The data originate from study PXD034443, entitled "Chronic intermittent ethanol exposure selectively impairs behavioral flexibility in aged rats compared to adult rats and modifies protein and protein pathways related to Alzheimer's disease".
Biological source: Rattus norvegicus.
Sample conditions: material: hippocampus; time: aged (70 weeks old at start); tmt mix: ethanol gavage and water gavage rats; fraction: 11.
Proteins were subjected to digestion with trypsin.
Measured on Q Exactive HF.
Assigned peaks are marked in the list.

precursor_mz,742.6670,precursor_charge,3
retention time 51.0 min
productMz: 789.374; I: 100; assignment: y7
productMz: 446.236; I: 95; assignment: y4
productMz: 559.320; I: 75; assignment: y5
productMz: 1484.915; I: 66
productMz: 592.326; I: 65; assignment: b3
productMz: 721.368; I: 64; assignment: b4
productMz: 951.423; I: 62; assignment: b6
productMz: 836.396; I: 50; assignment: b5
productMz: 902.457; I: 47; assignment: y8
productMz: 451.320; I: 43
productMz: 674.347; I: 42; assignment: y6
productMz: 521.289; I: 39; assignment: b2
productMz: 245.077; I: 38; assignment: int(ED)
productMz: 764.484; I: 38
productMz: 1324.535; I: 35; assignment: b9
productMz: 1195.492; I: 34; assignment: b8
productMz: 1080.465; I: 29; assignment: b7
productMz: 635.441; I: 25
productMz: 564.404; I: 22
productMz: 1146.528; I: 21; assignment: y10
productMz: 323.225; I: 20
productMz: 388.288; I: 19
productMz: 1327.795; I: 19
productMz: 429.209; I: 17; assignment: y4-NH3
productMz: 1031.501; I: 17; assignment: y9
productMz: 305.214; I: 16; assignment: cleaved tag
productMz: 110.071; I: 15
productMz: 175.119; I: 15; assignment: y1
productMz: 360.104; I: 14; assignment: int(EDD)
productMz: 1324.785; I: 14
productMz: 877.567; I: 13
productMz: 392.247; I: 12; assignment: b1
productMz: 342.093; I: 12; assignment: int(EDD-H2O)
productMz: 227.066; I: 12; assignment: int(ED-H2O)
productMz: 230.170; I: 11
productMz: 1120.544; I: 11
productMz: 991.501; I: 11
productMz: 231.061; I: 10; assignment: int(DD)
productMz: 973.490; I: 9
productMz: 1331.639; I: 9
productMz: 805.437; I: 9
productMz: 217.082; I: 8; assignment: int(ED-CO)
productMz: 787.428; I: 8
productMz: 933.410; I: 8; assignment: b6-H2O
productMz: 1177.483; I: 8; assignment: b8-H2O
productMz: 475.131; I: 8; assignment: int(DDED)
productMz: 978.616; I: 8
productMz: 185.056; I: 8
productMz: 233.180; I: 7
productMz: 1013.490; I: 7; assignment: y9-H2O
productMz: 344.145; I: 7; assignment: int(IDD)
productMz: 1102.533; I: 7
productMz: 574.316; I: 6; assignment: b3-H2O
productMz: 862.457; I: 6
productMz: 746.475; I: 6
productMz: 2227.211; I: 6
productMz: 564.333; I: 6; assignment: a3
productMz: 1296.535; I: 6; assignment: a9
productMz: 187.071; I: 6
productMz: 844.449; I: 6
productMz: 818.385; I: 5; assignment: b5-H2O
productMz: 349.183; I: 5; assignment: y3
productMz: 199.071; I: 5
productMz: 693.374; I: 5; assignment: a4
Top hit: (+304.21)-SEAEDDEDEIDDLPSSR, probability 0.99
Chemical formula: C83[13C]7H141N21[15N]2O42
Precursor mass error: +0.5 ppm
Intensity explained: 70%
Bonds covered: 15 of 16
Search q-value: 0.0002
Taxon: Rattus norvegicus
Stretches of unproven order: none